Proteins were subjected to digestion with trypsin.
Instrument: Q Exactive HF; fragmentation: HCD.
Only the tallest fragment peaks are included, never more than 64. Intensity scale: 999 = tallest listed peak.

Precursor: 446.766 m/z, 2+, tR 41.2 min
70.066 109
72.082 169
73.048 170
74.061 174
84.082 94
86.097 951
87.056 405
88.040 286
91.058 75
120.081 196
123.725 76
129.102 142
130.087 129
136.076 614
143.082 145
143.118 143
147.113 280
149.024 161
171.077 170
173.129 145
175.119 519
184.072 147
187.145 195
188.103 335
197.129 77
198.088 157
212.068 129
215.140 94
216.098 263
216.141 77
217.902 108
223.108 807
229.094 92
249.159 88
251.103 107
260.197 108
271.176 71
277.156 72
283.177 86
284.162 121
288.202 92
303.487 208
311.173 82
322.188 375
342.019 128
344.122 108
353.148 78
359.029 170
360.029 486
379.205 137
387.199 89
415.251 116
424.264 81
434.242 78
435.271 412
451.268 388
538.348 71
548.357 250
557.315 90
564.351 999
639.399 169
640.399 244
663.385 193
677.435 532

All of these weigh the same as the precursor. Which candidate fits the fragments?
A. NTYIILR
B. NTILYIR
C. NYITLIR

NTILYIR (B).

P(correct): 85%
Alternatives: NTILYLR - 15%
Annotation (first sequence): 74.061 is T immonium, 86.097 is L/I immonium, 87.056 is a(1), 136.076 is Y immonium, 175.119 is y(1), 187.145 is int. TI-CO, 188.103 is a(2), 197.129 is int. TI-H2O, 198.088 is b(2)-H2O, 215.140 is int. TI, 216.098 is b(2), 249.159 is int. LY-CO, 271.176 is y(2)-NH3, 277.156 is int. LY, 288.202 is y(2), 311.173 is b(3)-H2O, 434.242 is y(3)-NH3, 451.268 is y(3), 564.351 is y(4), 677.435 is y(5)